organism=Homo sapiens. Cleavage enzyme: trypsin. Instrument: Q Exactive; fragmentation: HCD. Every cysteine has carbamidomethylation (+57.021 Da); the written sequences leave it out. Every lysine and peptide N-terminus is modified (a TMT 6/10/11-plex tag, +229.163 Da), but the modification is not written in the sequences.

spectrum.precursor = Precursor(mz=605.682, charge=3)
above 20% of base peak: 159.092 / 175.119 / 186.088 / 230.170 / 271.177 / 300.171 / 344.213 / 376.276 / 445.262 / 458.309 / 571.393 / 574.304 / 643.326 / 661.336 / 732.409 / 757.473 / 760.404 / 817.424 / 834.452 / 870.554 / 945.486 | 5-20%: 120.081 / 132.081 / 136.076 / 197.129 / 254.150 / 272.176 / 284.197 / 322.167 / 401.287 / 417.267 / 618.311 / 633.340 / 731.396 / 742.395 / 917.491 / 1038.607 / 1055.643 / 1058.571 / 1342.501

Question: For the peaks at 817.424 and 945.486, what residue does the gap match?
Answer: The peaks are 128.062 apart, matching glutamine (Q) with residue mass 128.059.

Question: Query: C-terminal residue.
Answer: The residue is arginine (R).

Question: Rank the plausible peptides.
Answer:
- NTESVGQLWLGLLR [99%]

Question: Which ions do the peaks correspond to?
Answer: 661.336 is b4+ | 458.309 is y4+ | 159.092 is Imm-W | 757.473 is y6+ | 571.393 is y5+ | 643.326 is b4-H2O+ | 574.304 is b3+ | 945.486 is b7+ | 175.119 is y1+ | 760.404 is b5+ | 230.170 is cleaved tag | 817.424 is b6+ | 870.554 is y7+ | 445.262 is b2+ | 186.088 is GQ internal | 271.177 is y2-NH3+ | 300.171 is LW internal | 344.213 is b1+ | 732.409 is a5+ | 1055.643 is y9+ | 742.395 is b5-H2O+ | 633.340 is a4+ | 1058.571 is b8+ | 284.197 is LGL internal | 272.176 is LW-CO internal | 401.287 is y3+ | 417.267 is a2+ | 917.491 is a7+ | 1038.607 is y9-NH3+

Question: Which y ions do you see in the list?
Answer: y1, y3, y4, y5, y6, y7 and y9.

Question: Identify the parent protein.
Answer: Terminal uridylyltransferase 7 (TUT7, Q5VYS8), residues 1230 to 1243.